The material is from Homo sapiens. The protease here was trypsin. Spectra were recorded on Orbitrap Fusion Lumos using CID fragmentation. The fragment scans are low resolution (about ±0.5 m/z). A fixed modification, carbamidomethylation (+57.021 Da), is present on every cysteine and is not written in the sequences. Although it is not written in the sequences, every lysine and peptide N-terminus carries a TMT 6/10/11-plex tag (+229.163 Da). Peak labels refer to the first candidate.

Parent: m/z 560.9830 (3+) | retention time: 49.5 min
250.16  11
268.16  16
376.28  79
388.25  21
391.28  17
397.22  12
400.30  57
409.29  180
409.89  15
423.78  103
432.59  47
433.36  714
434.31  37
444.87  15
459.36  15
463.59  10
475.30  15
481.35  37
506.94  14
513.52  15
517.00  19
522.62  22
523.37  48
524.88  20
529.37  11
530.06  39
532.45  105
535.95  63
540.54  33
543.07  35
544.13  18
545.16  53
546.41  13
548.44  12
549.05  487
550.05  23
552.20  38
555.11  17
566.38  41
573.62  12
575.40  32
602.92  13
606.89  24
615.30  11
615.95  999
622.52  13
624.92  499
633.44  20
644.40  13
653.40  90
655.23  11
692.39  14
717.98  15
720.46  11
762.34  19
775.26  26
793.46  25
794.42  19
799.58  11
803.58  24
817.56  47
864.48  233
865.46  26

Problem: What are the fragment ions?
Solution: 376.28 [y1]; 400.30 [y6-H2O(2+)]; 409.29 [y6(2+)]; 423.78 [b6-H2O(2+)]; 433.36 [y2]; 434.31 [y2 M+1]; 481.35 [b7(2+)]; 532.45 [y3]; 566.38 [b9-H2O(2+)]; 575.40 [b9(2+)]; 615.95 [b10-H2O(2+)]; 624.92 [b10(2+)]; 653.40 [b11(2+)]; 793.46 [b5]; 817.56 [y6]; 864.48 [b6]; 865.46 [b6 M+1]

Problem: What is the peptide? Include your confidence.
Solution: NNSFTAPSTVGK [0.99]

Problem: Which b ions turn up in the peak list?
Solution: b5, b6, b7, b9, b10 and b11.

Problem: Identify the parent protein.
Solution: Poly(A)-specific ribonuclease PARN (PARN, O95453), residues 555 to 566.

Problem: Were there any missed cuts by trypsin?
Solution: No missed cleavages.

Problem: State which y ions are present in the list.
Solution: y1, y2, y3 and y6.